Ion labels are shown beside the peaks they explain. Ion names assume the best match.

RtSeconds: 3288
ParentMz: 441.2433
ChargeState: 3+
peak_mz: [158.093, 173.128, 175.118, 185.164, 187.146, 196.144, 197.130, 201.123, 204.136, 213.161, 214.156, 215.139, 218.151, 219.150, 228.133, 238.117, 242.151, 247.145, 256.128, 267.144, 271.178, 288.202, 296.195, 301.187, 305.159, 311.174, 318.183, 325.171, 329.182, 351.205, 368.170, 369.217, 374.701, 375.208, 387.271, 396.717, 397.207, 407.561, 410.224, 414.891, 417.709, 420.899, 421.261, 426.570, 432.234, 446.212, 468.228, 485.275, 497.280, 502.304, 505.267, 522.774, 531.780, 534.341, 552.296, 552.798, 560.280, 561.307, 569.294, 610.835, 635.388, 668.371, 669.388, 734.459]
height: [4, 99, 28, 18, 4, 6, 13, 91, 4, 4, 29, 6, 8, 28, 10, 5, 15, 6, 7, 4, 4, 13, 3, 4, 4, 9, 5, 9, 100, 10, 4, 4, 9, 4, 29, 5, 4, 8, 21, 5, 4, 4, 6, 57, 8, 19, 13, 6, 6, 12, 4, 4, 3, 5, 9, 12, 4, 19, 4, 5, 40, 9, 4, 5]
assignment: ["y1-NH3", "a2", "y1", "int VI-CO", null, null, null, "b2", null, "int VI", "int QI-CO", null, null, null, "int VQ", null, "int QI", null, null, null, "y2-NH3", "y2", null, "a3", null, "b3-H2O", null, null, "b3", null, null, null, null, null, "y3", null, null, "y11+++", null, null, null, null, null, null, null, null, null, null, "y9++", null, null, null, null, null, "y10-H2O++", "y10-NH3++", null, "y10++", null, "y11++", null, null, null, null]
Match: TVQIAAVVDVIR plus a calcium ion in place of two protons (+37.947 Da), site not determined 90%
Source protein: Prolactin-inducible protein (PIP, P12273)
Position in protein: 107-118

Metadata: Sample organism: Homo sapiens. Sample details: material: whole ejaculate; clinical group: healthy normozoospermic fertile. The digest was prepared with trypsin. For these measurements the instrument was Q Exactive HF.